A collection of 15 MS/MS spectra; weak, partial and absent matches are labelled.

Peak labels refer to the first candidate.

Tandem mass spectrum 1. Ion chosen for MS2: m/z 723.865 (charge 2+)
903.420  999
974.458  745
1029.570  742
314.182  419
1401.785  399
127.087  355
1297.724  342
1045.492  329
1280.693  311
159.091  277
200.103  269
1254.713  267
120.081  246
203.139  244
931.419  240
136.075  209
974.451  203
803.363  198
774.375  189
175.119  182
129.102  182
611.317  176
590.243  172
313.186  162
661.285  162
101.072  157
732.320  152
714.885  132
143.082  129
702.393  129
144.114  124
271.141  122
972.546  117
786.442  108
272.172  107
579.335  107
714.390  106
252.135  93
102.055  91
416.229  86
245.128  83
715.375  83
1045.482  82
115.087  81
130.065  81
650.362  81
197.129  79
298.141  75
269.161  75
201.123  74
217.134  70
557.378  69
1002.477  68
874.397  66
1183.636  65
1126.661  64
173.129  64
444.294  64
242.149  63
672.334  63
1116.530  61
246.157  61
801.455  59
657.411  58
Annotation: 203.139 (y2); 143.082 (b2); 314.182 (b3); 611.317 (b6); 774.375 (b7); 903.420 (b8); 974.458 (b9); 1045.492 (b10); 1116.530 (b11); 313.186 (y3-H2O); 115.087 (a2); 271.141 (int. AAQ); 298.141 (int. PAE); 590.243 (int. PAEYE); 661.285 (int. PAEYEA); 101.072 (Q immonium); 102.055 (E immonium); 136.075 (Y immonium)
Ranking:
1. AAK[Carbamyl]PAEYEAAAQIA, about even, 50%
2. [Carbamyl]-AAKPAEYEAAAQIA, about even, 40%
Too few site-determining ions to place the modification firmly.

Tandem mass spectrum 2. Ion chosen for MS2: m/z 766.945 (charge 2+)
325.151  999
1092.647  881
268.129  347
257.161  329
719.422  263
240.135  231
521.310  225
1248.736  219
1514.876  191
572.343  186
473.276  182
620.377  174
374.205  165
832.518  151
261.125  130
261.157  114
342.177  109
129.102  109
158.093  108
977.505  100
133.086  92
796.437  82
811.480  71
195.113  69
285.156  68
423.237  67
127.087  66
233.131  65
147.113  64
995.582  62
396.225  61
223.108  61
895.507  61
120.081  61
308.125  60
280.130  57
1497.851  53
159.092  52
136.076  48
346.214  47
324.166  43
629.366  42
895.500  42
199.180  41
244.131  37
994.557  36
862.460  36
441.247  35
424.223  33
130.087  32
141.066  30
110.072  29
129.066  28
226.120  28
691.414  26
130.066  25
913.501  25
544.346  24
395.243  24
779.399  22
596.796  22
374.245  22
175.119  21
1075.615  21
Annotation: none
Ranking: no peptide assigned

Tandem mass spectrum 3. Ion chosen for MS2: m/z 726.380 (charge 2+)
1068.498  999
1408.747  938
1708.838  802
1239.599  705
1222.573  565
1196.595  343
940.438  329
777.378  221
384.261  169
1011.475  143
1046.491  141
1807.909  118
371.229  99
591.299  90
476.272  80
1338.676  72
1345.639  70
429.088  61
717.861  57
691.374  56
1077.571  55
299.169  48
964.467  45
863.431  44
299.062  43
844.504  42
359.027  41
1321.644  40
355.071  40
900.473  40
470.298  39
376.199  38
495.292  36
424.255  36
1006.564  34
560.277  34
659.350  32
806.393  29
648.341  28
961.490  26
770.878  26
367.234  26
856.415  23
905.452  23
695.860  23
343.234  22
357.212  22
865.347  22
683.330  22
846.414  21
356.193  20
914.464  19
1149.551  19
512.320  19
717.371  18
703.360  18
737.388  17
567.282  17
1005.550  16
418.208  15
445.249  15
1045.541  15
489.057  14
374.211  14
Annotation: 476.272 (y4); 591.299 (y5); 777.378 (y6); 940.438 (y7); 1011.475 (y8); 1068.498 (y9); 1239.599 (y10); 1338.676 (y11); 384.261 (b3); 512.320 (b5); 371.229 (y3-H2O); 1222.573 (y10-NH3); 1321.644 (y11-NH3); 367.234 (b3-NH3); 424.255 (b4-NH3); 495.292 (b5-NH3); 1046.491 (b9-NH3); 717.371 (precursor-H2O++); 717.861 (precursor-NH3++)
Ranking:
1. LVK[Carbamyl]GAYWDSEIK, highly likely, 90%
Mods: carbamylation on K3
Formula: C67H102N16O20
Theoretical neutral mass: 1450.7456 Da
Share of listed intensity explained: 53%

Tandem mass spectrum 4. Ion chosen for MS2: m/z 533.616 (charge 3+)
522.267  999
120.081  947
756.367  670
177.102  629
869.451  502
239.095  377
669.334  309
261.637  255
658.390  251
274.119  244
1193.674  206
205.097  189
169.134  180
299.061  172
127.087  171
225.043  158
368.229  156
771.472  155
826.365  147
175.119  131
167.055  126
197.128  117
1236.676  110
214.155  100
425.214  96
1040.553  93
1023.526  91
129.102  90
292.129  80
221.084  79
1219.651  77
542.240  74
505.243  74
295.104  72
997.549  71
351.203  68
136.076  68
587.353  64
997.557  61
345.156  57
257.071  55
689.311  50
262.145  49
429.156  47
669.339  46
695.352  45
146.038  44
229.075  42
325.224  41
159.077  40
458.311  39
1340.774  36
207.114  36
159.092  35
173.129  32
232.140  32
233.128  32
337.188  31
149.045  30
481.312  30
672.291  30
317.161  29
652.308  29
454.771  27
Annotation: 175.119 (y1); 425.214 (y3); 522.267 (y4); 261.637 (y4++); 669.334 (y5); 756.367 (y6); 869.451 (y7); 1040.553 (y8); 1236.676 (y10); 205.097 (b2); 292.129 (b3); 505.243 (y4-NH3); 652.308 (y5-NH3); 1023.526 (y8-NH3); 1219.651 (y10-NH3); 274.119 (b3-H2O); 345.156 (b4-H2O); 177.102 (a2); 159.077 (int. SA); 169.134 (int. PV-CO); 197.128 (int. PV); 368.229 (int. PVK[Carbamyl]); 481.312 (int. PVK[Carbamyl]L); 120.081 (F immonium); 136.076 (Y immonium)
Ranking:
1. GFSAPVK[Carbamyl]LSFPYSR, highly likely, 90%
Mods: carbamylation on K7
Formula: C75H111N19O20
Theoretical neutral mass: 1597.8253 Da
Share of listed intensity explained: 66%

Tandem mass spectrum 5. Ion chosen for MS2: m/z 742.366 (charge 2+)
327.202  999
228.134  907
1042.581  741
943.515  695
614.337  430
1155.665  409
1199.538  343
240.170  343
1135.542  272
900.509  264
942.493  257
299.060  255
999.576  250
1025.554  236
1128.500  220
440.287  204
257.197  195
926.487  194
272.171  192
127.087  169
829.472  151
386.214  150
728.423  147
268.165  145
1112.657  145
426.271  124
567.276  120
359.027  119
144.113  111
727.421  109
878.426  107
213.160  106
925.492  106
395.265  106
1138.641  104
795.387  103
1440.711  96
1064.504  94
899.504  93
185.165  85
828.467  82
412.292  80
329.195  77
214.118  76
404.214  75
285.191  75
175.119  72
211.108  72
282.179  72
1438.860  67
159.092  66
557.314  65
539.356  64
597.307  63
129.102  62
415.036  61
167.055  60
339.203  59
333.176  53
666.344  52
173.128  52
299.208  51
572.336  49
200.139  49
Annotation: 333.176 (y3); 404.214 (y4); 567.276 (y5); 666.344 (y6); 795.387 (y7); 1128.500 (y9); 1199.538 (y10); 285.191 (b2); 129.102 (y1-H2O); 878.426 (y8-CH4SO); 1064.504 (y9-CH4SO); 1135.542 (y10-CH4SO); 268.165 (b2-NH3); 339.203 (b3-NH3); 144.113 (a1); 257.197 (a2); 159.092 (W immonium)
Ranking:
1. K[Carbamyl]IAWM[Oxidation]EVYAGEK, about even, 40%
2. something unlisted, about even, 60%

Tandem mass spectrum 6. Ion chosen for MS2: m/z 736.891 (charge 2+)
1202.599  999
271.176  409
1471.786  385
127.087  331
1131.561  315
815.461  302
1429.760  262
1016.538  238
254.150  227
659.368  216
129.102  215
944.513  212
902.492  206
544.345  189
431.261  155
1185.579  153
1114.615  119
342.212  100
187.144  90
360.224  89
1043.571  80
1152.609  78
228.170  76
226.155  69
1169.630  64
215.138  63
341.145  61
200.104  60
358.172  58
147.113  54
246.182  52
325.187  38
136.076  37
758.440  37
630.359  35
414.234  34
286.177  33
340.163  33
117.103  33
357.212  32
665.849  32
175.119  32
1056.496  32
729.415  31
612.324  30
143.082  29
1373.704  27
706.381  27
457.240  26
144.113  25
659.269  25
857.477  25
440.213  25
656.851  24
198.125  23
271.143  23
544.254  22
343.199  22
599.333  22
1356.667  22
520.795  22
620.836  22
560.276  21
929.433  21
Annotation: 147.113 (y1); 246.182 (y2); 360.224 (y3); 431.261 (y4); 544.345 (y5); 659.368 (y6); 758.440 (y7); 815.461 (y8); 902.492 (y9); 1016.538 (y10); 1131.561 (y11); 1202.599 (y12); 1373.704 (y13); 271.176 (b2); 342.212 (b3); 457.240 (b4); 358.172 (b7++); 929.433 (b9); 129.102 (y1-H2O); 228.170 (y2-H2O); 343.199 (y3-NH3); 414.234 (y4-NH3); 1185.579 (y12-NH3); 1356.667 (y13-NH3); 254.150 (b2-NH3); 325.187 (b3-NH3); 440.213 (b4-NH3)
Ranking:
1. VK[Carbamyl]ADNSGVDLANVK, highly likely, 90%
Mods: carbamylation on K2
Formula: C61H105N19O23
Theoretical neutral mass: 1471.7631 Da
Share of listed intensity explained: 63%
Organism: Pseudomonas aeruginosa

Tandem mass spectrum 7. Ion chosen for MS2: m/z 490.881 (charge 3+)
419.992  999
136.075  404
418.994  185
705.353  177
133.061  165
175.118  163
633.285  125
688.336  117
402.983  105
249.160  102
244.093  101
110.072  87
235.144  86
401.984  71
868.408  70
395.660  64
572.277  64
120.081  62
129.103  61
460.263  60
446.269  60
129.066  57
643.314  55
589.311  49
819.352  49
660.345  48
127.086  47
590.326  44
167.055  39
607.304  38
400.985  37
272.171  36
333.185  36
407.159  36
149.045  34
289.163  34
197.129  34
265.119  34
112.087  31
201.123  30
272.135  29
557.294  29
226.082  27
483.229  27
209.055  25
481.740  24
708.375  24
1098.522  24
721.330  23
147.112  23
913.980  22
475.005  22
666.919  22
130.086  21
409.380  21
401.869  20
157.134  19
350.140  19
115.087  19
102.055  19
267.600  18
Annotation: 175.118 (y1); 289.163 (y2); 460.263 (y3); 589.311 (y4); 660.345 (y5); 244.093 (b2); 407.159 (b3); 272.135 (y2-NH3); 572.277 (y4-NH3); 643.314 (y5-NH3); 226.082 (b2-H2O); 102.055 (E immonium); 112.087 (R-NH3 immonium); 136.075 (Y immonium)
Ranking:
1. DQYEQM[Oxidation]AEK[Carbamyl]NR, highly likely, 90%
Mods: oxidation on M6 and carbamylation on K9
Formula: C58H91N19O24S
Theoretical neutral mass: 1469.6205 Da
Share of listed intensity explained: 24%
Organism: Homo sapiens

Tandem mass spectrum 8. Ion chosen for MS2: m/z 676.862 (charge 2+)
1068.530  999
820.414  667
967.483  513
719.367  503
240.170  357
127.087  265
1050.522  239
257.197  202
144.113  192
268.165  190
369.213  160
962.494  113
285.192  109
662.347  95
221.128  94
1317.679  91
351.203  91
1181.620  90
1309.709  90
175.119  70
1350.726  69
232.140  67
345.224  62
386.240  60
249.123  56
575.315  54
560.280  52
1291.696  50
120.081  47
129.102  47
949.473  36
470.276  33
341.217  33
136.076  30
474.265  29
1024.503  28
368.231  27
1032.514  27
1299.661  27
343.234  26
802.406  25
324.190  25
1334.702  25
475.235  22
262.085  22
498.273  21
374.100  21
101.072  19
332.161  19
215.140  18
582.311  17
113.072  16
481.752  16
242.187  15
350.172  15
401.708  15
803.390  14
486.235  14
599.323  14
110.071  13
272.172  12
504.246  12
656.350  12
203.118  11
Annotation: 175.119 (y1); 232.140 (y2); 345.224 (y3); 474.265 (y4); 575.315 (y5); 662.347 (y6); 719.367 (y7); 820.414 (y8); 967.483 (y9); 1068.530 (y10); 1181.620 (y11); 285.192 (b2); 386.240 (b3); 802.406 (y8-H2O); 803.390 (y8-NH3); 401.708 (y8-H2O++); 949.473 (y9-H2O); 475.235 (y9-H2O++); 1050.522 (y10-H2O); 582.311 (y11-H2O++); 268.165 (b2-NH3); 368.231 (b3-H2O); 369.213 (b3-NH3); 144.113 (a1); 257.197 (a2); 215.140 (int. LT); 221.128 (int. TF-CO); 249.123 (int. TF); 332.161 (int. TFT-H2O); 350.172 (int. TFT); 120.081 (F immonium)
Ranking:
1. K[Carbamyl]LTFTGSTEIGR, highly likely, 90%
Mods: carbamylation on K1
Formula: C58H97N17O20
Theoretical neutral mass: 1351.7096 Da
Share of listed intensity explained: 73%
Organism: Pseudomonas aeruginosa

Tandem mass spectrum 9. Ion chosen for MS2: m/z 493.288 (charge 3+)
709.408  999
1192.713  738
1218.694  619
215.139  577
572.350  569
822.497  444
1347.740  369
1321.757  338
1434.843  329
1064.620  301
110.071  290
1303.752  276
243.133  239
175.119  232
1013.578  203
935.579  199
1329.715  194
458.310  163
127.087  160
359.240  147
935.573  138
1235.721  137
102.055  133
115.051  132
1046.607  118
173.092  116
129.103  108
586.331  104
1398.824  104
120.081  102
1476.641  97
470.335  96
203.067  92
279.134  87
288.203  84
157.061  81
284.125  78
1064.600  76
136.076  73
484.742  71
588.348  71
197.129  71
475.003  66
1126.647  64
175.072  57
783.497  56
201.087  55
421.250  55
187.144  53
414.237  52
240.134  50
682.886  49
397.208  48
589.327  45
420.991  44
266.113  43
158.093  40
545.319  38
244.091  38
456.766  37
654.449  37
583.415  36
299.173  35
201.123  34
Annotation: 175.119 (y1); 288.203 (y2); 359.240 (y3); 458.310 (y4); 572.350 (y5); 709.408 (y6); 822.497 (y7); 935.579 (y8); 1064.620 (y9); 1235.721 (y10); 682.886 (y11++); 243.133 (b2); 414.237 (b3); 1303.752 (b11); 158.093 (y1-NH3); 1046.607 (y9-H2O); 1218.694 (y10-NH3); 1347.740 (y11-NH3); 397.208 (b3-NH3); 215.139 (a2); 102.055 (E immonium); 110.071 (H immonium)
Ranking:
1. LEK[Carbamyl]ELLHNVALR, highly likely, 90%
Mods: carbamylation on K3
Formula: C65H112N20O19
Theoretical neutral mass: 1476.8413 Da
Share of listed intensity explained: 57%

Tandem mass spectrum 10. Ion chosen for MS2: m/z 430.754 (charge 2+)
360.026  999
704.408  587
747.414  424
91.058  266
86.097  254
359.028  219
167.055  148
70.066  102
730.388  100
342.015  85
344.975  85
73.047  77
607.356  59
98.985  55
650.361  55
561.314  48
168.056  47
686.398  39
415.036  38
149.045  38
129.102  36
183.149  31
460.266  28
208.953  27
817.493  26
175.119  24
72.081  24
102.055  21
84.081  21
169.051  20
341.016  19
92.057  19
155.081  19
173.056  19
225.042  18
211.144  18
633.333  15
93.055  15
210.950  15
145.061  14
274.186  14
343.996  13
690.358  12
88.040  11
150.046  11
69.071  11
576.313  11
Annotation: 650.361 (y6); 747.414 (y7); 211.144 (b2); 129.102 (y1-H2O); 576.313 (y5-NH3); 633.333 (y6-NH3); 730.388 (y7-NH3); 183.149 (a2); 70.066 (P immonium); 84.081 (K-NH3 immonium); 86.097 (L/I immonium)
Ranking:
1. IPGFK[Carbamyl]AGK, less likely, 15%
2. IPGFKAGK[Carbamyl], less likely, 10%
3. something unlisted, more likely than not, 75%
Too few site-determining ions to place the modification firmly.

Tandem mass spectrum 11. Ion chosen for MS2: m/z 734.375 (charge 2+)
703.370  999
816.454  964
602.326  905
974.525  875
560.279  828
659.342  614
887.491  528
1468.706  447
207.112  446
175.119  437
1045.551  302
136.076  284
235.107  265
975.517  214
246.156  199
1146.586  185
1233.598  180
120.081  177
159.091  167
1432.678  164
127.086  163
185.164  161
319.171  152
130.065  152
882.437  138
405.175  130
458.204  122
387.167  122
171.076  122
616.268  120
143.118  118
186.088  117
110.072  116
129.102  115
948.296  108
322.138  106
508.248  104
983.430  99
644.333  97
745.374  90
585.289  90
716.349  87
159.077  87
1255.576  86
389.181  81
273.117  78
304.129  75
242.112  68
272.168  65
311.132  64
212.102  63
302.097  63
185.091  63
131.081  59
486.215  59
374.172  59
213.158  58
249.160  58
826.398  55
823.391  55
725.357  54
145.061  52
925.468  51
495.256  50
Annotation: 175.119 (y1); 319.171 (y3); 644.333 (y6); 745.374 (y7); 882.437 (y8); 302.097 (b3); 486.215 (b5); 585.289 (b6); 823.391 (b8); 145.061 (a2); 725.357 (precursor-NH3++); 110.072 (H immonium)
Ranking:
1. DGELAVHTPIDGSR selected as M+1, about even, 55%
2. something unlisted, about even, 45%

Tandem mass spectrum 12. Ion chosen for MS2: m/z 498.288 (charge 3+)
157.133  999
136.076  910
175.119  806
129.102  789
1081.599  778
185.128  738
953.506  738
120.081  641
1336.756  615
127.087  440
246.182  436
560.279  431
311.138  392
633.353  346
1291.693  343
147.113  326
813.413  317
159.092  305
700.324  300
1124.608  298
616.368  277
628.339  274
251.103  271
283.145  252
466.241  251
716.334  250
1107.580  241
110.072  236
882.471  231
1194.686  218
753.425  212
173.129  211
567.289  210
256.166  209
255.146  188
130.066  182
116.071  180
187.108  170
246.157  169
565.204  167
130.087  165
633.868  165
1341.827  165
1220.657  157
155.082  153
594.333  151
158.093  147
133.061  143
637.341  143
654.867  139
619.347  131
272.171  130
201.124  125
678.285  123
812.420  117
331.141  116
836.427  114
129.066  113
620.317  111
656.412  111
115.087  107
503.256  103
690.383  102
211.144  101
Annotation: 147.113 (y1); 246.182 (y2); 616.368 (y6); 753.425 (y7); 882.471 (y8); 953.506 (y9); 1124.608 (y10); 619.347 (y11++); 654.867 (y12++); 690.383 (y13++); 185.128 (b2); 256.166 (b3); 129.102 (y1-H2O); 130.087 (y1-NH3); 1107.580 (y10-NH3); 1220.657 (y11-NH3); 1291.693 (y12-NH3); 157.133 (a2); 110.072 (H immonium)
Ranking:
1. IAAIK[Carbamyl]AEHAGLEVK, highly likely, 90%
Mods: carbamylation on K5
Formula: C66H113N19O20
Theoretical neutral mass: 1491.8409 Da
Share of listed intensity explained: 37%
Organism: Pseudomonas aeruginosa

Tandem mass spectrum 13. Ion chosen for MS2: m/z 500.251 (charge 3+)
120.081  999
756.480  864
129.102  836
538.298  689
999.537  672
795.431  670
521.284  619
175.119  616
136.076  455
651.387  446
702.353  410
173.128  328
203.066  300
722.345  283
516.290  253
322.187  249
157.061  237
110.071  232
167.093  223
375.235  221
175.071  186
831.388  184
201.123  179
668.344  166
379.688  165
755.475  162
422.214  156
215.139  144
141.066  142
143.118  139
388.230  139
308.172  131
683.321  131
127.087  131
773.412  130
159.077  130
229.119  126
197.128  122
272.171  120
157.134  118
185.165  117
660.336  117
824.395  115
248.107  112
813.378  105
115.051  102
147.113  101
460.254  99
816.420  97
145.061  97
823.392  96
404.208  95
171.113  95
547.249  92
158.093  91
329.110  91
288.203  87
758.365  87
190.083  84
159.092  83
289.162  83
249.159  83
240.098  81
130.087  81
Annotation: 175.119 (y1); 289.162 (y2); 388.230 (y3); 516.290 (y4); 702.353 (y6); 831.388 (y7); 308.172 (b2); 422.214 (b3); 521.284 (b4); 158.093 (y1-NH3); 813.378 (y7-H2O); 404.208 (b3-H2O); 167.093 (a1); 110.071 (H immonium); 120.081 (F immonium)
Ranking:
1. H[Carbamidomethyl]LNVFEGEQVNR, about even, 55%
2. [Carbamidomethyl]-HLNVFEGEQVNR, less likely, 20%
3. something unlisted, less likely, 25%
Too few site-determining ions to place the modification firmly.

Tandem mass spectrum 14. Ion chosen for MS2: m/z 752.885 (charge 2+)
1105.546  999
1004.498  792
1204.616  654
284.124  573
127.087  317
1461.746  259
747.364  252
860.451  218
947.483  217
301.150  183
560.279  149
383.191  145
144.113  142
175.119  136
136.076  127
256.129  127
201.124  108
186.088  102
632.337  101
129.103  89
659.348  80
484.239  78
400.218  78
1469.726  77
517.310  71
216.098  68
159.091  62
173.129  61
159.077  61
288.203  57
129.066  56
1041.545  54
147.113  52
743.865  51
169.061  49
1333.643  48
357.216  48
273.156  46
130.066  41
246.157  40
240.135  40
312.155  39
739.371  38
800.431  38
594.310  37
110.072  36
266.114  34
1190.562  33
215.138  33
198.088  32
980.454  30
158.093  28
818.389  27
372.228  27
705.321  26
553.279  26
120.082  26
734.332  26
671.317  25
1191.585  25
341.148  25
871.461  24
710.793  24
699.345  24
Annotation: 175.119 (y1); 288.203 (y2); 517.310 (y4); 632.337 (y5); 747.364 (y6); 860.451 (y7); 947.483 (y8); 1004.498 (y9); 1105.546 (y10); 553.279 (y10++); 1204.616 (y11); 301.150 (b2); 400.218 (b3); 158.093 (y1-NH3); 284.124 (b2-NH3); 383.191 (b3-NH3); 484.239 (b4-NH3); 144.113 (a1); 273.156 (a2); 372.228 (a3); 159.077 (int. TG); 173.129 (int. VT-CO); 201.124 (int. VT)
Ranking:
1. K[Carbamyl]EVTGSLDDTQLR, highly likely, 90%
Mods: carbamylation on K1
Formula: C61H105N19O25
Theoretical neutral mass: 1503.7529 Da
Share of listed intensity explained: 67%

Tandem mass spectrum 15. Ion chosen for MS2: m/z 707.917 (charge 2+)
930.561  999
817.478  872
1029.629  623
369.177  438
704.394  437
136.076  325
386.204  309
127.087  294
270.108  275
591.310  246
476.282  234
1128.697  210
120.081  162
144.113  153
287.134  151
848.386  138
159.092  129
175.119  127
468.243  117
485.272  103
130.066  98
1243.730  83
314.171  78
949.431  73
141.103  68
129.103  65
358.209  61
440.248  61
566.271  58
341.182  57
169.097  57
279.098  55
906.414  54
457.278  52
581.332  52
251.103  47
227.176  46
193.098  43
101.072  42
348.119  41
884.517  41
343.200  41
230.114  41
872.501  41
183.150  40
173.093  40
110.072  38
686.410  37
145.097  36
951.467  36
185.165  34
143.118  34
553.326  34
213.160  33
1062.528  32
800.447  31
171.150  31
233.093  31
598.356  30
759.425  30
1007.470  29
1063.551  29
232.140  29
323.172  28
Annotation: 175.119 (y1); 476.282 (y4); 591.310 (y5); 704.394 (y6); 817.478 (y7); 930.561 (y8); 1029.629 (y9); 1128.697 (y10); 1243.730 (y11); 287.134 (b2); 386.204 (b3); 485.272 (b4); 598.356 (b5); 800.447 (y7-NH3); 270.108 (b2-NH3); 369.177 (b3-NH3); 468.243 (b4-NH3); 581.332 (b5-NH3); 144.113 (a1); 358.209 (a3); 457.278 (a4); 185.165 (int. VI-CO); 213.160 (int. VI); 227.176 (int. IL); 314.171 (int. DVV)
Ranking:
1. K[Carbamyl]DVVILLDSITR, highly likely, 85%
2. something unlisted, less likely, 15%
Mods: carbamylation on K1
Formula: C62H111N17O20
Theoretical neutral mass: 1413.8191 Da
Share of listed intensity explained: 69%
Organism: Pseudomonas aeruginosa

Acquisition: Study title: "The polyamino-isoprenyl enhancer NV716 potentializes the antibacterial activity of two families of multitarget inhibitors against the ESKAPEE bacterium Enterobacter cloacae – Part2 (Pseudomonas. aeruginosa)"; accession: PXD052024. Derived from Pseudomonas aeruginosa BWHPSA046. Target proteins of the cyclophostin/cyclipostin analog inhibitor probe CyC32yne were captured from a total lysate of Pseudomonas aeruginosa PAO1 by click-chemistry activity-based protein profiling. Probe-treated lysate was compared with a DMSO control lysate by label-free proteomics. Protein cleavage by trypsin. Tandem mass spectra were obtained on Q Exactive Plus. The peak lists were processed by MaxQuant, which moves fragments of known charge to their 1+ m/z.